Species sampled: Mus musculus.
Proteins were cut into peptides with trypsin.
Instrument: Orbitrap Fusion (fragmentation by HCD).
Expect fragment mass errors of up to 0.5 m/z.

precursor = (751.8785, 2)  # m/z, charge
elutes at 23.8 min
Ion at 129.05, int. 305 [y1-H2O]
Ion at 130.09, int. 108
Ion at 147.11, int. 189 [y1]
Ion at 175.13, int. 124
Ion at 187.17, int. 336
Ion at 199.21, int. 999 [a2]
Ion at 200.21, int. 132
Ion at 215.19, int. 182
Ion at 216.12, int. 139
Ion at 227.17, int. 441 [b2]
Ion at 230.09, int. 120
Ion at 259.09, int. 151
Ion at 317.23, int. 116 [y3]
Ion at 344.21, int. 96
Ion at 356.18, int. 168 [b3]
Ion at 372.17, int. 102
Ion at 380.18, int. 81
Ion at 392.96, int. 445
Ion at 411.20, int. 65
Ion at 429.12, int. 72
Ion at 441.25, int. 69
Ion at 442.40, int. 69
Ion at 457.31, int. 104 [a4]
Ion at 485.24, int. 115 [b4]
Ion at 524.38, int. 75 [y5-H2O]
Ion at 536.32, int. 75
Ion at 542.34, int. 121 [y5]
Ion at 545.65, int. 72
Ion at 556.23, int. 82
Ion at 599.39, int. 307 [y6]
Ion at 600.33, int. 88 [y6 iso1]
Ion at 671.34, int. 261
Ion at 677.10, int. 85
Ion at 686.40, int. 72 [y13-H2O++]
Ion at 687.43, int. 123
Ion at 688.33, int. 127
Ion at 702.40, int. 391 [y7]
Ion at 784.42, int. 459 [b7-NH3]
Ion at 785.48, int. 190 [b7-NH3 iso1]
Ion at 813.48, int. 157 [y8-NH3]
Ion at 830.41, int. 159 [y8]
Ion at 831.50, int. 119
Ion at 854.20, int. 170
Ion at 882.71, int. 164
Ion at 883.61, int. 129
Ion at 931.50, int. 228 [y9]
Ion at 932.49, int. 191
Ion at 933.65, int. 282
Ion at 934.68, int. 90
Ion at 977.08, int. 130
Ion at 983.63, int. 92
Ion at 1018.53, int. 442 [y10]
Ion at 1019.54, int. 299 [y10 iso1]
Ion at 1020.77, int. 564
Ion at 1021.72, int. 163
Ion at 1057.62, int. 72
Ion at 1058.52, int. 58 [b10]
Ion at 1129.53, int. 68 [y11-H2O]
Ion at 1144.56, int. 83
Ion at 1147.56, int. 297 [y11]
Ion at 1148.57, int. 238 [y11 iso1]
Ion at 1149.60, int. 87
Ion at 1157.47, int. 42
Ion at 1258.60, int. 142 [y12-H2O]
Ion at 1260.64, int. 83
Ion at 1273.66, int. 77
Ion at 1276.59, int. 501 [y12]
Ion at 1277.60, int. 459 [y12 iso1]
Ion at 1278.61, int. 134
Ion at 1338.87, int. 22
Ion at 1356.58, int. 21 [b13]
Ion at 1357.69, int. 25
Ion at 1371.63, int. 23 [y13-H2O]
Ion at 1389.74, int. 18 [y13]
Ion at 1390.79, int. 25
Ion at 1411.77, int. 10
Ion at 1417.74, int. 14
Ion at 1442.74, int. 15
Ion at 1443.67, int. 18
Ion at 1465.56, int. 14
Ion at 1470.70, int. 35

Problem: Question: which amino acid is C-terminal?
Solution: Lysine, symbol K.

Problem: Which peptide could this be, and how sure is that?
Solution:
#1 IIEESTQCGPQAVK [0.99]

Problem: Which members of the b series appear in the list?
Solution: b2, b3, b4, b10 and b13.

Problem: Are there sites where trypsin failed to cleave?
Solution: No missed cleavages.

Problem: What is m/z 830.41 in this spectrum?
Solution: Peak at m/z 830.41, assigned y8: the last 8 residues (QCGPQAVK), charge 1+.

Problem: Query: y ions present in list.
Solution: y1, y3, y5, y6, y7, y8, y9, y10, y11, y12 and y13.